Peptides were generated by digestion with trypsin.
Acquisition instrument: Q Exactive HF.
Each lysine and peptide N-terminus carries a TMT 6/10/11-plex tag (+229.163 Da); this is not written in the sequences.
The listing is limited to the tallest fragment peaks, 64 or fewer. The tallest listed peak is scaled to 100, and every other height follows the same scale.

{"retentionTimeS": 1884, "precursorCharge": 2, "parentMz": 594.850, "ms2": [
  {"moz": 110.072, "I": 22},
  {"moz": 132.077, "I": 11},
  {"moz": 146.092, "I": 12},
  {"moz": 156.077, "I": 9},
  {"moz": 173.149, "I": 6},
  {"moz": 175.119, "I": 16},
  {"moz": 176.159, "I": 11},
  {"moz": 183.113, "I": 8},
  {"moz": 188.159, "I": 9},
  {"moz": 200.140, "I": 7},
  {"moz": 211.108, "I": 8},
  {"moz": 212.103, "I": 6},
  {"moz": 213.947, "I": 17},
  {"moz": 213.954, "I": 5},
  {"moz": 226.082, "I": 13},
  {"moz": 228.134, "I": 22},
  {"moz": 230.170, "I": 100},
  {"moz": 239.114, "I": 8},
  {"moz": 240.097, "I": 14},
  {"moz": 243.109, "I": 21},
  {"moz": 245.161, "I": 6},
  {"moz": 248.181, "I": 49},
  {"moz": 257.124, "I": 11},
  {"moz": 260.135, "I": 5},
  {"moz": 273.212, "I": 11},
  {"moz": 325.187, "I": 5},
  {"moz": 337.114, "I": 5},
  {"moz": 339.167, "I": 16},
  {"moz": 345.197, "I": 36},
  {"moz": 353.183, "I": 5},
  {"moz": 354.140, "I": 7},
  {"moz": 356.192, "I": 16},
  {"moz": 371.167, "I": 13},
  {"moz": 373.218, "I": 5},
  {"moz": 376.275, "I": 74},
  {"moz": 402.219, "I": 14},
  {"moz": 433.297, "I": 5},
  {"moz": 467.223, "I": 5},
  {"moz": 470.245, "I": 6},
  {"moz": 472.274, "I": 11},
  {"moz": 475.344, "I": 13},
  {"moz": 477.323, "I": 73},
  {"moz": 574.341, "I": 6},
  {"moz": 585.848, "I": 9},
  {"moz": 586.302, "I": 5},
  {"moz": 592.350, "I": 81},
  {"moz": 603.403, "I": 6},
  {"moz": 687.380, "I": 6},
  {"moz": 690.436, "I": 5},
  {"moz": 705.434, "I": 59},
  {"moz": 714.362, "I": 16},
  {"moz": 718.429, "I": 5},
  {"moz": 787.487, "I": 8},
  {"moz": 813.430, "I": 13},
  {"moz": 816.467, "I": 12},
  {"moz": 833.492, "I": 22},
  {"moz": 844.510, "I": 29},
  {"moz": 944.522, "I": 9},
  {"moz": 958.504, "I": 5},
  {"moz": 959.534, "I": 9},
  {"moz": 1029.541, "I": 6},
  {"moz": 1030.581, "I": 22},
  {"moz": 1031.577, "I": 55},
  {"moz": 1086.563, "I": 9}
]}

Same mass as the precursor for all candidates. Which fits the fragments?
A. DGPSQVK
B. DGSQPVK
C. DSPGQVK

Select A (DGPSQVK).

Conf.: confident
Ions assigned: 230.170 (intact tag), 376.275 (y1+), 345.197 (b1+), 844.510 (y6+), 714.362 (b5+), 402.219 (b2+), 475.344 (y2+), 813.430 (b6+), 585.848 (parent-H2O++), 787.487 (y5+), 603.403 (y3+), 690.436 (y4+), 586.302 (b4+)